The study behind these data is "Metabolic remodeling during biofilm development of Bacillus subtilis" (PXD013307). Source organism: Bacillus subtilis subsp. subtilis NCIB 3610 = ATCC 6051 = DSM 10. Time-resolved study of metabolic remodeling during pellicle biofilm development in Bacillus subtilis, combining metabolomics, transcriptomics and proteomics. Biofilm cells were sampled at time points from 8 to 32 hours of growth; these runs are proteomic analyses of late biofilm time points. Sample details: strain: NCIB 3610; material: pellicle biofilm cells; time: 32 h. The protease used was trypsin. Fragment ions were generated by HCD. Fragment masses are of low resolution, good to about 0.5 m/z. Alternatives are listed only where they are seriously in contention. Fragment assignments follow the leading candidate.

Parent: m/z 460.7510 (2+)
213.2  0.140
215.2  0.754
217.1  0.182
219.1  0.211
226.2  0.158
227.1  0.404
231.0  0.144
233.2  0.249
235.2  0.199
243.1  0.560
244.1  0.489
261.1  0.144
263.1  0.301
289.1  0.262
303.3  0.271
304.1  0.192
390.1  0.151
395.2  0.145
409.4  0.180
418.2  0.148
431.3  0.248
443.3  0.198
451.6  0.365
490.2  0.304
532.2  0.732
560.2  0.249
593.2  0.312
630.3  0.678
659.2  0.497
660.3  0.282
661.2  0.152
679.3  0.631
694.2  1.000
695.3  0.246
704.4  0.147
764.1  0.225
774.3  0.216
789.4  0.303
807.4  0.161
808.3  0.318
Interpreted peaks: 226.2 [y2-18] | 227.1 [b2] | 451.6 [prec-18^2] | 593.2 [y5] | 694.2 [y6] | 695.3 [y6 iso1] | 774.3 [b7] | 807.4 [y7]
Rank 1: LLTMAM[+15.9949]PK (low, 55%); or LLTM[+15.9949]AMPK (low, 45%)
Same sequence; the site is what is uncertain.
Source protein: ATP phosphoribosyltransferase (hisG, O34520)
Residues: 4-11